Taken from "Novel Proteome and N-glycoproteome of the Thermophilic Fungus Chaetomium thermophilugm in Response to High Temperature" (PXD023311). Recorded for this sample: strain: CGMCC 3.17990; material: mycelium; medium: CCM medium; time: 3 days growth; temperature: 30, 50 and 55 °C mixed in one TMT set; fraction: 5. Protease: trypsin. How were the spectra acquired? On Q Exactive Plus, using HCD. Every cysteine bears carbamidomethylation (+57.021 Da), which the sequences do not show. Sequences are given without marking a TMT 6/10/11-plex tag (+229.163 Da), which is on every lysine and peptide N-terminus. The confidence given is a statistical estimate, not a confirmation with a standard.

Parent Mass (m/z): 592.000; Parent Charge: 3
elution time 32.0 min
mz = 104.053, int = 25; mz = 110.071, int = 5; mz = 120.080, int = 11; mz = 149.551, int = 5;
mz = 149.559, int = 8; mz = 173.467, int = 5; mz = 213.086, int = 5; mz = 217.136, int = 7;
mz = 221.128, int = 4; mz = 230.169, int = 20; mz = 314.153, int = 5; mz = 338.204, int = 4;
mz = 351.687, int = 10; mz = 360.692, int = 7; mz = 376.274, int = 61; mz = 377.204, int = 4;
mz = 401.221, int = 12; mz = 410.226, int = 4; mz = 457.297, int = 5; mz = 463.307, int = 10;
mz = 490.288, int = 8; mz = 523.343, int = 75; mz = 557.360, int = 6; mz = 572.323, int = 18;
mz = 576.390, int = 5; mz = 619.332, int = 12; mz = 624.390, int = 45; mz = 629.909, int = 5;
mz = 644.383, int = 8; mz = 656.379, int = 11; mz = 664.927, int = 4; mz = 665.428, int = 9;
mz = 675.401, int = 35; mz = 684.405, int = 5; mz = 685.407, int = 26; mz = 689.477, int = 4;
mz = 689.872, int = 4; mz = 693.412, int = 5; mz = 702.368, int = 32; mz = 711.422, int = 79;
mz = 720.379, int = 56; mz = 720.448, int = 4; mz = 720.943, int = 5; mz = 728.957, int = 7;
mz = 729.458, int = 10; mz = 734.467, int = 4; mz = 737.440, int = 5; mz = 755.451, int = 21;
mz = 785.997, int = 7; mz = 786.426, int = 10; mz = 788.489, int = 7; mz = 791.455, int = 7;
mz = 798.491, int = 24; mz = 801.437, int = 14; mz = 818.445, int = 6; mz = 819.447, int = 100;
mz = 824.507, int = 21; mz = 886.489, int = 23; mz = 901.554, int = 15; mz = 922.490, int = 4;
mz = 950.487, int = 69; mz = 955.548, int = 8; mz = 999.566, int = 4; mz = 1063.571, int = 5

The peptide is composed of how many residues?
Its length is 11 residues.

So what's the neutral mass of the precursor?
1772.978 Da. Working: subtract the proton mass 1.00728 from the m/z, then multiply by 3.

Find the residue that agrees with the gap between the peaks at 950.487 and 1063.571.
Delta = 113.084; match: leucine or isoleucine (L/I) (residue mass 113.084).

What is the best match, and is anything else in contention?
M[Oxidation]IETVMLSTFK (confidence 99%)

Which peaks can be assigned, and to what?
819.447 = b5; 711.422 = y4; 523.343 = y2; 950.487 = b6; 376.274 = y1; 720.379 = b4; 624.390 = y3; 702.368 = b4-H2O; 104.053 = M immonium; 886.489 = b6-CH4SO; 824.507 = y5; 755.451 = b5-CH4SO; 230.169 = cleaved tag; 801.437 = b5-H2O; 619.332 = b3; 120.080 = F immonium; 656.379 = b4-CH4SO; 955.548 = y6; 490.288 = b2; 791.455 = a5; 693.412 = y4-H2O; 1063.571 = b7; 377.204 = b1; 999.566 = b7-CH4SO; 922.490 = a6
Likely also present: NIDLLLQAKPDILSK (4+), giving 457.297 = b2; 463.307 = y2; 572.323 = b3; 576.390 = y3; 685.407 = b4; 689.477 = y4; 798.491 = b5; 901.554 = y6